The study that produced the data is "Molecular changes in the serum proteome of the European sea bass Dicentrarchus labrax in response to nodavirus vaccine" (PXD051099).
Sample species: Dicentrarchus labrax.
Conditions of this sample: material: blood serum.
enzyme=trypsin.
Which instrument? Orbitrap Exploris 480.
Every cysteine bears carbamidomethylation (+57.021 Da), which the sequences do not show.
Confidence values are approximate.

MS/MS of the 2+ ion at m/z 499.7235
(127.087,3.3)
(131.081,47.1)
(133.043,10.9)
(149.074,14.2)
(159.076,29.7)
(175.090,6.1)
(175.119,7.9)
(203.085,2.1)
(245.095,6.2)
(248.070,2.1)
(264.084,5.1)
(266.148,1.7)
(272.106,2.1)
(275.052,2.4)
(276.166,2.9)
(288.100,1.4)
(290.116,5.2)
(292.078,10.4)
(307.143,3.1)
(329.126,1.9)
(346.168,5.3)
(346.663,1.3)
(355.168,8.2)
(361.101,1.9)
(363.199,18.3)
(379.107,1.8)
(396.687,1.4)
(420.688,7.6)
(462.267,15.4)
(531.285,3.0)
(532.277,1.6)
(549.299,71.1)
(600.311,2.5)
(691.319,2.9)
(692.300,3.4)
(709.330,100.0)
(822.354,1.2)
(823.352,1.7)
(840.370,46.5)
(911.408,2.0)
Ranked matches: {"SAMCSVSTR": "99%"}
Elemental formula: C37H67N13O15S2
Theoretical neutral mass: 997.4321 Da
Matched intensity: 91%
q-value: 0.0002
Measured neutral mass: 997.432 Da
Residues the ladder does not order: none
Ions assigned: 709.33 = y(6), 549.30 = y(5), 131.08 = a(2), 840.37 = y(7), 159.08 = b(2), 363.20 = y(3), 462.27 = y(4), 133.04 = C(cam) immonium, 292.08 = MC internal, 355.17 = y(6)²⁺, 175.12 = y(1), 420.69 = y(7)²⁺, 175.09 = AM-CO internal, 346.17 = y(3)-NH3, 290.12 = b(3), 264.08 = MC-CO internal, 692.30 = y(6)-NH3, 531.29 = y(5)-H2O, 691.32 = y(6)-H2O, 276.17 = y(2), 203.09 = AM internal, 272.11 = b(3)-H2O, 248.07 = CS internal, 911.41 = y(8), 361.10 = MCS-H2O internal, 379.11 = MCS internal, 266.15 = y(5)-H2O²⁺, 532.28 = y(5)-NH3, 822.35 = y(7)-H2O